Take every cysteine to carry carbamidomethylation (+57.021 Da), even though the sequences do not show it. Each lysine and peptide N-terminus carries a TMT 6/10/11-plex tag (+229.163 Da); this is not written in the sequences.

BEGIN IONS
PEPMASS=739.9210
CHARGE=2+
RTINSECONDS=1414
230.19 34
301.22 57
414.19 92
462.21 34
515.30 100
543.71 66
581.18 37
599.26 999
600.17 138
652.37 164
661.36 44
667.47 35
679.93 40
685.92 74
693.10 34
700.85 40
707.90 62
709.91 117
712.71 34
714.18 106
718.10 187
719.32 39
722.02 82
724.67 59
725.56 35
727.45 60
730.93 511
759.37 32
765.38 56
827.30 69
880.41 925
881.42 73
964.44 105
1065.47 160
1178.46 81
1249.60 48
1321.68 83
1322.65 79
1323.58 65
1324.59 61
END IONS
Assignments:
301.22 b1
414.19 b2
462.21 y4
515.30 b3
581.18 y5-H2O
599.26 y5
600.17 y5 M+1
652.37 b4
714.18 y6
730.93 p-H2O^2
765.38 b5
827.30 y7
880.41 b6
881.42 b6 M+1
964.44 y8
1065.47 y9
1178.46 y10
ID: ALTHIDHSLSR
ID confidence: firm
Alternatives: none
Chemical formula: C61[13C]4H108N19[15N]O19; Monoisotopic mass: 1477.8204 Da; Backbone bonds with an ion: 7 of 10; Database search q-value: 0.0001; From protein: Methionine--tRNA ligase, cytoplasmic (MARS1, P56192); Residues: 120-130; Species: Homo sapiens; Order not shown by the fragments: S8-R11

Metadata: Organism(s): Homo sapiens. Protein cleavage by trypsin. Recorded with CID fragmentation (instrument: Orbitrap Fusion). Fragment tolerance: 0.5 m/z.